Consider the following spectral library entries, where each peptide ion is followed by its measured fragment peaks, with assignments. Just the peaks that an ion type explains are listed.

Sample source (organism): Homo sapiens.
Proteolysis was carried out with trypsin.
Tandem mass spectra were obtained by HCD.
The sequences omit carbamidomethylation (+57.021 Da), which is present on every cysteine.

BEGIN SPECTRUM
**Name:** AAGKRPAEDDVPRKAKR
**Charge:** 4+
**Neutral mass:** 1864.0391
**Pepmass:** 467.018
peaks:
* [102.055 164] immonium E
* [115.087 508] a2
* [141.102 86] internal PA-CO
* [143.081 231] b2
* [169.097 83] internal PA
* [175.119 372] y1
* [186.124 39] internal GK
* [342.224 31] internal GKR
* [369.739 37] y6-NH3^2
* [378.254 44] y6^2
* [419.279 34] y7-NH3^2
* [427.788 549] y7^2
* [449.259 212] y16^4
* [449.509 233] y16^4+i
* [461.250 46] y12^3
* [485.305 193] y8^2
* [506.245 34] b10^2
* [513.286 37] y13^3
* [542.812 48] y9^2
* [555.986 92] y14^3
* [564.315 90] b16^3
* [574.995 999] y15^3
* [598.674 382] y16^3
* [691.378 98] y12^2
END SPECTRUM
Confidence in the match: near certain